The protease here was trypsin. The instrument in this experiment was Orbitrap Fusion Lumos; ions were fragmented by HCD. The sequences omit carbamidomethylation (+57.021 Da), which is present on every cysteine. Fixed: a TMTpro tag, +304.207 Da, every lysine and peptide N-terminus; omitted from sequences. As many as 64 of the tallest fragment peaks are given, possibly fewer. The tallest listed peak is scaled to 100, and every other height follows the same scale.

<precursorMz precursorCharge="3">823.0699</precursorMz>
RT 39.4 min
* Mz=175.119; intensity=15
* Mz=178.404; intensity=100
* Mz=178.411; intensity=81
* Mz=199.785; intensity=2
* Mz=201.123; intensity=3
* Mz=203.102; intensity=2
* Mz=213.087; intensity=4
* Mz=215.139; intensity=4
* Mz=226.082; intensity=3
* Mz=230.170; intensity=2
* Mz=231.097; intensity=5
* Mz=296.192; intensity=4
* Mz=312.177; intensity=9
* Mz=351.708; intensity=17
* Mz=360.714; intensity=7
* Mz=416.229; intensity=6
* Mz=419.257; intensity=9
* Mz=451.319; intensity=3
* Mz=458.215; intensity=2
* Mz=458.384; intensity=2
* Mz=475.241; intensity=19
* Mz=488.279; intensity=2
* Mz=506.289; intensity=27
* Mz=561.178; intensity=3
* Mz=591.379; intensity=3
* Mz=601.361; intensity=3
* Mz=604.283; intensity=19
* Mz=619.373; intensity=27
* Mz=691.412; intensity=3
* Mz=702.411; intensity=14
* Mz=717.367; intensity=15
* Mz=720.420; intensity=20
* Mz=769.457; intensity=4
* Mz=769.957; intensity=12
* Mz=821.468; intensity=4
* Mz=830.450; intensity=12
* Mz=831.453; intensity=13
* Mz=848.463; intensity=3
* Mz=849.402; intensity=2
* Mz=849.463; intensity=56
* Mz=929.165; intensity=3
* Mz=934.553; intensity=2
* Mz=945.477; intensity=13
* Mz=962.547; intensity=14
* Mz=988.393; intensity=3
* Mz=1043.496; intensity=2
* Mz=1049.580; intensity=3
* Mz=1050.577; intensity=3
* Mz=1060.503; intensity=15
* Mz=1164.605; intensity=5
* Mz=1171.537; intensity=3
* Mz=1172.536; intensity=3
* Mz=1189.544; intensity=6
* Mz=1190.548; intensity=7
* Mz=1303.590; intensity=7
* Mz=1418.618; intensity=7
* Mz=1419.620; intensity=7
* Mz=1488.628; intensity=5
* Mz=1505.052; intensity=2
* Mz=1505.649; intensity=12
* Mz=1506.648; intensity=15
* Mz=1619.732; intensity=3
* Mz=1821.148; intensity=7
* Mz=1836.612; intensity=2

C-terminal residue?
Arginine (R).

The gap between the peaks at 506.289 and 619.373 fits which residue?
The gap amounts to 113.084; the matching residue is leucine or isoleucine (L/I) at residue mass 113.084.

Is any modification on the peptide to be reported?
The answer is no.

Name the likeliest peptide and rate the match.
1. NSITEISDNEDDLLEYHR - firm, 99%

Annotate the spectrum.
175.119: y1
201.123: int. SI
203.102: int. TE-CO
213.087: int. TE-H2O
215.139: int. IT
231.097: int. TE
312.177: y2
419.257: b1
458.215: y3-NH3
475.241: y3
488.279: b2-H2O
506.289: b2
591.379: a3
601.361: b3-H2O
604.283: y4
619.373: b3
702.411: b4-H2O
717.367: y5
720.420: b4
821.468: a5
830.450: y6
831.453: b5-H2O
849.463: b5
934.553: a6
945.477: y7
962.547: b6
1049.580: b7
1050.577: b7 M+1
1060.503: y8
1164.605: b8
1171.537: y9-H2O
1172.536: y9-H2O M+1
1189.544: y9
1190.548: y9 M+1
1303.590: y10
1418.618: y11
1419.620: y11 M+1
1488.628: y12-NH3
1505.649: y12
1506.648: y12 M+1
1619.732: b12-H2O

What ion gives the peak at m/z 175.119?
m/z 175.119 is due to y1, that is, the last residue (R), charge 1+.

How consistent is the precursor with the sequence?
The m/z calculates to 823.0684, so the error is +1.8 ppm.

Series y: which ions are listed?
y1, y2, y3, y4, y5, y6, y7, y8, y9, y10, y11 and y12.

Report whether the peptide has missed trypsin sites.
No missed sites.